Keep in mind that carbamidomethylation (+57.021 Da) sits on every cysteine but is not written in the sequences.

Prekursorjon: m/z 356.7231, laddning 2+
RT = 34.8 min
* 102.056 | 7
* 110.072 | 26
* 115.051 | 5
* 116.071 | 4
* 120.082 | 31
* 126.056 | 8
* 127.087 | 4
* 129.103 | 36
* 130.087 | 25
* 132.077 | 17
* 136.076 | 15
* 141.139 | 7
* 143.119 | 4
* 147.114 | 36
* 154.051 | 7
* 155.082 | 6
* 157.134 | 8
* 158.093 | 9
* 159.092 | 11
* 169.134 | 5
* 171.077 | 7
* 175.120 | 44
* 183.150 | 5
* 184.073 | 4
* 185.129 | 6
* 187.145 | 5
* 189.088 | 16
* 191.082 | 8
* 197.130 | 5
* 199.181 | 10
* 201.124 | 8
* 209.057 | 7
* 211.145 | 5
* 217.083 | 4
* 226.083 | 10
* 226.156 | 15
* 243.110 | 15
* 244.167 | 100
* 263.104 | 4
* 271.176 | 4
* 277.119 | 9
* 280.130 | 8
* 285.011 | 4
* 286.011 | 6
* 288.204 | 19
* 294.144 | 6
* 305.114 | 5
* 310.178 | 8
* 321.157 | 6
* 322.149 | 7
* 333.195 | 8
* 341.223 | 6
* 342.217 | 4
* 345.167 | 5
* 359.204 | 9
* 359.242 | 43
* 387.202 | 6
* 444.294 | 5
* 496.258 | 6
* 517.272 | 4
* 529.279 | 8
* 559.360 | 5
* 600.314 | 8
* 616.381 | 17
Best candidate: KPATPAK (confidence 50%); or another sequence or form (confidence 50%)
Labelled peaks:
129.103  y1-H2O
130.087  y1-NH3
147.114  y1
201.124  y2-NH3
226.156  b2

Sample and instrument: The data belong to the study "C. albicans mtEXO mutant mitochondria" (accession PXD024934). Organism(s): Candida albicans. Proteins were proteolysed with trypsin. Acquisition: HCD on LTQ Orbitrap Elite.